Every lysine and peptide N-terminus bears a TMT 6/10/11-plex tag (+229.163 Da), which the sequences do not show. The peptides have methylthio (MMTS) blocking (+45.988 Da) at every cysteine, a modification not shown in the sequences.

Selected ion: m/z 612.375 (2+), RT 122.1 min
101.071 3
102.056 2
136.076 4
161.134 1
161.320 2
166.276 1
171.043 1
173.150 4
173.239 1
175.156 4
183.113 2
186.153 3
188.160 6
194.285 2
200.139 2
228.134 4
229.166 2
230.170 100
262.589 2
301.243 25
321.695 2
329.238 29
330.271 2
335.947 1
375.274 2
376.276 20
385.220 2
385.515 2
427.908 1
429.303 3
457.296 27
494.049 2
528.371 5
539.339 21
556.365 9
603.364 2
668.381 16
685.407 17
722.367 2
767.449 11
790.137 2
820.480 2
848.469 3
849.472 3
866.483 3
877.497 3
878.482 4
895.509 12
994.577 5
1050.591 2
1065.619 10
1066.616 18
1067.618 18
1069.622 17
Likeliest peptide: VAGDLYK, more likely than not, 75% / anything else, less likely, 25%
Precursor neutral mass: 1222.735 Da
Explained peaks: 230.170 is tag ion, 329.238 is b1, 457.296 is b3, 301.243 is a1, 539.339 is y2, 376.276 is y1, 685.407 is b5, 895.509 is y6, 767.449 is y4, 878.482 is y6-NH3, 136.076 is immonium Y, 429.303 is a3, 849.472 is b6 isotope, 877.497 is y6-H2O, 848.469 is b6, 820.480 is a6, 603.364 is p-H2O++

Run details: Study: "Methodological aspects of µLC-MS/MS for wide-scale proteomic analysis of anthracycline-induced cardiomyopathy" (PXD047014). Species: Oryctolagus cuniculus. The study tests whether microflow LC-MS/MS can replace nanoflow LC-MS/MS for deep TMT-based proteomics, applied to rabbit left ventricular myocardium from severe daunorubicin-induced cardiomyopathy. Three daunorubicin-treated and three saline control rabbits were TMT-labelled, pooled, and analysed after 1D or 2D (high-pH fractionation) separation. Peptides were produced with trypsin as the protease. Which instrument and fragmentation? Q Exactive and HCD.